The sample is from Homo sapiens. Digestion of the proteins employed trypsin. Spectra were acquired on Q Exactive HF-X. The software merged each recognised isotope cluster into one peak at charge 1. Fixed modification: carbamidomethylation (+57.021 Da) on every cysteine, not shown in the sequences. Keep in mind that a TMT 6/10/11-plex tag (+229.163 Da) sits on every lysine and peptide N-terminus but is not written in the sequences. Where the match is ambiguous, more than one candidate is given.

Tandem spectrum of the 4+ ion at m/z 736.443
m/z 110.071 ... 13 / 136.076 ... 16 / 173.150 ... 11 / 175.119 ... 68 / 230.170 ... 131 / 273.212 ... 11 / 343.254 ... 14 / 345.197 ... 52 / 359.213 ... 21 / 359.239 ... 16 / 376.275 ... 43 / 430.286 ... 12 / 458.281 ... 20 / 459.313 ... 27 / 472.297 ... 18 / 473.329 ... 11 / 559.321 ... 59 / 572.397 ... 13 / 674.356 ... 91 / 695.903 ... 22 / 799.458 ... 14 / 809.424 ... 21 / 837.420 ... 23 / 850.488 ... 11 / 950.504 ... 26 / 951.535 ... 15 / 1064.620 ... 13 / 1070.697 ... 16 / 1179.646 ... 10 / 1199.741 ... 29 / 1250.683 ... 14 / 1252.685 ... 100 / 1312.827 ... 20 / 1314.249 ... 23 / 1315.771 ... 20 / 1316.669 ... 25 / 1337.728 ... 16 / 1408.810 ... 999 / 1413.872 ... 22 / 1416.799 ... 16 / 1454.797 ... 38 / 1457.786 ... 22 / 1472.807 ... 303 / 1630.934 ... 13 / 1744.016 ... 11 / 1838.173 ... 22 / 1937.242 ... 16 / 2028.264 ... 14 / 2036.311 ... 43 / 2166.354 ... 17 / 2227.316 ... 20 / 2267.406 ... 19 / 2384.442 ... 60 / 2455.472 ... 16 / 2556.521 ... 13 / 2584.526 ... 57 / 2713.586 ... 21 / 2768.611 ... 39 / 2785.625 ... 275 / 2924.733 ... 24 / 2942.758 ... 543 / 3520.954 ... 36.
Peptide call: ELIQKELTIGSKLQDAEIAR (0.99)
Formula: C122[13C]12H231N30[15N]3O39; Intensity explained: 31%; Bond coverage: 12 of 19; Source protein: Protein S100-A6 (S100A6, P06703); Taxon: Homo sapiens; Residues the ladder does not order: I3-K5, G10-K12, L13-D15, I18-A19
Ion assignments: y1 (175.119) | cleaved tag (230.170) | b1 (359.213) | y3 (359.239) | b2 (472.297) | y5 (559.321) | b5 (1070.697) | b6 (1199.741) | b7 (1312.827) | b8 (1413.872) | y11 (1416.799) | y13 (1630.934) | y14 (1744.016) | b12 (2028.264) | b15 (2384.442) | b16 (2455.472) | a17 (2556.521) | b17 (2584.526) | prec (2942.758)